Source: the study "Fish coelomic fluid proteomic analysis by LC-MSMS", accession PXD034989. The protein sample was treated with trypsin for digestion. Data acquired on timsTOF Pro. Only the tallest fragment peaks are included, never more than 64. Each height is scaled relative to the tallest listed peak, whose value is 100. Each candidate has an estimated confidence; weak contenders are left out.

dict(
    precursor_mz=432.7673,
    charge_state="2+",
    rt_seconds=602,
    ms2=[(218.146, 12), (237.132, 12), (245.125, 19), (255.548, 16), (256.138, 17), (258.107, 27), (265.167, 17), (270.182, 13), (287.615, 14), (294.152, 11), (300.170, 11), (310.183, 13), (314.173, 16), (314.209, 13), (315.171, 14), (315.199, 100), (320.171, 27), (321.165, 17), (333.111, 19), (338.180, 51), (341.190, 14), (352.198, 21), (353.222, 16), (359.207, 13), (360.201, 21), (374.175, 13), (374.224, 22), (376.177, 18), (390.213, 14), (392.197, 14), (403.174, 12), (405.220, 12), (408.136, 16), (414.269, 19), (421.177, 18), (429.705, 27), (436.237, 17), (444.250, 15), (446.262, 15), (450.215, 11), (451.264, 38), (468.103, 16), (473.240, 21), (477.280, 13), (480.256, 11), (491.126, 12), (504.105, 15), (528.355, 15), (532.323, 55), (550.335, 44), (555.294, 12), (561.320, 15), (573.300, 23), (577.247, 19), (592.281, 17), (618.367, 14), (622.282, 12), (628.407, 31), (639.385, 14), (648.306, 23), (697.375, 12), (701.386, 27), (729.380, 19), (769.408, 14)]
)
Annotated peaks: 218.146 -> y2 +AK; 315.199 -> y3 +P; 414.269 -> y4 +V; 628.407 -> y6 +TI; 237.132 -> b2 +VH; 338.180 -> b3 +T; 451.264 -> b4 +I; 550.335 -> b5 +V; 374.224 -> y7-18^2; 320.171 -> b3-18; 532.323 -> b5-18; 310.183 -> a3; 352.198 -> internal HTI
Best hit: VHTIVPAK (95%)
Modifications: none | Molecular formula: C40H69N11O10 | Bond coverage: 5 of 7 | Neutral mass: 863.520 Da